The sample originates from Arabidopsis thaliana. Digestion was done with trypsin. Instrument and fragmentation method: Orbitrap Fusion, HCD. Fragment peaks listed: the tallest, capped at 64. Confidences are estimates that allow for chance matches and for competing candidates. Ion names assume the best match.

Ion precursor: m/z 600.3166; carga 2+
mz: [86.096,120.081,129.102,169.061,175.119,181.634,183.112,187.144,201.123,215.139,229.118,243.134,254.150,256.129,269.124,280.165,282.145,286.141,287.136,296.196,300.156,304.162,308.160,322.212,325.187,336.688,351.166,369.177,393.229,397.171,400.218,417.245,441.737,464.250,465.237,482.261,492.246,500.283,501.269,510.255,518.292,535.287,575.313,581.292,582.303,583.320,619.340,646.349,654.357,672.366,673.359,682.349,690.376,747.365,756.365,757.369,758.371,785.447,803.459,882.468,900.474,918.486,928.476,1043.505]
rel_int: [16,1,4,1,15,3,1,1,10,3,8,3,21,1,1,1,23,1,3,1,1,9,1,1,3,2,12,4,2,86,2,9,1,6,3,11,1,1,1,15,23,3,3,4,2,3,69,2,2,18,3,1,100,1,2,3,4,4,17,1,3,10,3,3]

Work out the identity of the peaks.
y1 175.119; y2 304.162; y3 417.245; y4 518.292; y5 619.340; y6 690.376; y7 803.459; y8 918.486; b2 169.061; b3 282.145; b4 397.171; b5 510.255; b6 581.292; y2-NH3 287.136; y3-NH3 400.218; y4-H2O 500.283; y4-NH3 501.269; y6-H2O 672.366; y6-H2O++ 336.688; y7-H2O 785.447; y7-H2O++ 393.229; y8-H2O 900.474; b5-H2O 492.246; a3 254.150; a4 369.177; a5 482.261; int. TL-CO 187.144; int. ID-CO 201.123; int. TL 215.139; int. ID 229.118; int. LE 243.134; int. GID 286.141; int. DLA 300.156; imm. L/I 86.096

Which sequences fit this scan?
[Gln->pyro-Glu]-QGIDLATTLER (0.99)

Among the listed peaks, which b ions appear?
b2, b3, b4, b5 and b6.

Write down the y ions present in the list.
y1, y2, y3, y4, y5, y6, y7 and y8.